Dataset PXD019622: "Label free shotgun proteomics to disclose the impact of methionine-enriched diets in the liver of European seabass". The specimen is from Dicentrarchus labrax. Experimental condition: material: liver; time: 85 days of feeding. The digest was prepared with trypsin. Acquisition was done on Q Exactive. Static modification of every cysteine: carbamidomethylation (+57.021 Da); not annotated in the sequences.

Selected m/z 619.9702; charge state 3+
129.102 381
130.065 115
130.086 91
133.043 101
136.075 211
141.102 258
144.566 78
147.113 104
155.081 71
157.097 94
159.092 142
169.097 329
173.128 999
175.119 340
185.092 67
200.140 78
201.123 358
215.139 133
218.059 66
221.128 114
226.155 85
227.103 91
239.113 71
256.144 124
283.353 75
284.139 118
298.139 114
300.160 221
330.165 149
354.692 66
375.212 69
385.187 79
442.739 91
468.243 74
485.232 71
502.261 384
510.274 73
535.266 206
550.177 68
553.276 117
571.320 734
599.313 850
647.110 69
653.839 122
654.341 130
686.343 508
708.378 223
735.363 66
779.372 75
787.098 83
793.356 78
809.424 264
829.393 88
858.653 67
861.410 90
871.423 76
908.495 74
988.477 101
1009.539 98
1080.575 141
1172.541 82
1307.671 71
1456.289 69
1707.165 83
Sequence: SLELKDWDGQSPPTER (confidence 0.90)
Elemental formula: C80H124N22O29
Mass error: -0.9 ppm
Matched intensity: 39%
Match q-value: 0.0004
Protein: Dihydropyrimidine dehydrogenase [NADP(+)] (dpydb, A0A8C4DAH5)
Residues: 839-854
Precursor neutral mass: 1856.889 Da
Residues the ladder does not order: S1-L2, L4-D8, G9-Q10, P13-E15
Peaks accounted for: 175.119 [y1], 502.261 [y4], 599.313 [y5], 300.160 [y5(2+)], 686.343 [y6], 871.423 [y8], 829.393 [y14(2+)], 201.123 [b2], 330.165 [b3], 485.232 [y4-NH3], 173.128 [a2], 159.092 [immonium W]